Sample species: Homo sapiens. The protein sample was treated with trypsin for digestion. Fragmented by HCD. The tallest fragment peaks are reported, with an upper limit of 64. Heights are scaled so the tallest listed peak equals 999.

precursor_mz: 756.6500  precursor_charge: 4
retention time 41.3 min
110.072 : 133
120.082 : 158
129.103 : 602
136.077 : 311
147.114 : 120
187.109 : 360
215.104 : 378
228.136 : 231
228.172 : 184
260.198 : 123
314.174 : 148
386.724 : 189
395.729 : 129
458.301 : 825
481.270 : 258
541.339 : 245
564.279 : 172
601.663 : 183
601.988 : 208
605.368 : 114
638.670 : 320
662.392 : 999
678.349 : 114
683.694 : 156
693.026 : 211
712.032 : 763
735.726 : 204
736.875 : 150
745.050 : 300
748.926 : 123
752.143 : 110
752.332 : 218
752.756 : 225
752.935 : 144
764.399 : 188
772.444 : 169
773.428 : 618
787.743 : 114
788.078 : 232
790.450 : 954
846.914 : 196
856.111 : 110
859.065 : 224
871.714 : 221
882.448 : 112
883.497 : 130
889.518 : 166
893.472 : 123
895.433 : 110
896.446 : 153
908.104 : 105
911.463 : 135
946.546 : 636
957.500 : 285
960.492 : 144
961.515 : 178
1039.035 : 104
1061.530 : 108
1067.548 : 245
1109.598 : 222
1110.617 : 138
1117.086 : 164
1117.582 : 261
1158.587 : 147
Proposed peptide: DVVKVGAVDADKHHSLGGQYGVQGFPTIK selected as M+1
Confidence: 90%
Runners-up: none in contention
Modifications: none
Elemental formula: C135H212N38O41
Calculated monoisotopic mass: 3021.5672 Da
Share of listed intensity explained: 72%
Organism: Homo sapiens
Order not fixed by the main ion series: D1-V2, K4-V5, G6-D9, A10-G18, P26-T27
Explained peaks: [(662.392, "y(6)+"), (790.450, "y(7)+"), (458.301, "y(4)+"), (712.032, "b(21)+++"), (946.546, "y(9)+"), (773.428, "y(7)-NH3+"), (129.103, "y(1)-H2O+"), (215.104, "b(2)+"), (187.109, "a(2)+"), (638.670, "b(19)+++"), (136.077, "Y immonium"), (745.050, "b(22)+++"), (957.500, "b(19)++"), (1117.582, "b(22)++ M+1"), (541.339, "b(5)+"), (1067.548, "b(21)++"), (788.078, "b(23)+++ M+1"), (228.136, "internal VQ"), (1109.598, "y(10)+"), (693.026, "b(20)+++"), (386.724, "y(7)-H2O++"), (228.172, "internal VK"), (772.444, "y(7)-H2O+"), (889.518, "y(8)+"), (1117.086, "b(22)++"), (120.082, "F immonium"), (314.174, "b(3)+"), (110.072, "H immonium"), (883.497, "b(9)+"), (395.729, "y(7)++"), (893.472, "b(18)++"), (260.198, "y(2)+"), (147.114, "y(1)+"), (605.368, "y(5)+"), (787.743, "b(23)+++"), (752.143, "p-NH3++++"), (1039.035, "b(20)++")]